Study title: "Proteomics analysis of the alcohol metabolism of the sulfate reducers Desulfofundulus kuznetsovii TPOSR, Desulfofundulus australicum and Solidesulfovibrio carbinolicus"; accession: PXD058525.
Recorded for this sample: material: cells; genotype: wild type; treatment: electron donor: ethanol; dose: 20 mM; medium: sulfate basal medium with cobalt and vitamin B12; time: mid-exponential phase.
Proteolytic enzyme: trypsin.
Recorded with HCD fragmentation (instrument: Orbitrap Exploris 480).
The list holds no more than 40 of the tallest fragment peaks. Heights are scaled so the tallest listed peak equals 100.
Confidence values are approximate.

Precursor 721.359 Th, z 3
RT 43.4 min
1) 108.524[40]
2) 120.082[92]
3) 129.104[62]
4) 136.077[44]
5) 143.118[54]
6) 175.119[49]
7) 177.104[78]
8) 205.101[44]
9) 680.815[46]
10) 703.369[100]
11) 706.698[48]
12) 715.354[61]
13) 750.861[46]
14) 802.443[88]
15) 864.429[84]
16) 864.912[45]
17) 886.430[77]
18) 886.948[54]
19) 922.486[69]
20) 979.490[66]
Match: GFSVTAVDFSPTLVAELSQR + a calcium ion in place of two protons (+37.947 Da) (site open)
P(correct): 0.40
Measured neutral mass: 2161.055 Da
Identified fragments: y6 703.369, imm. F 120.082, y7 802.443, a2 177.104, y16^2 886.430, y18^2 979.490, precursor-H2O^3 715.354, y1 175.119, y13^2 750.861, b2 205.101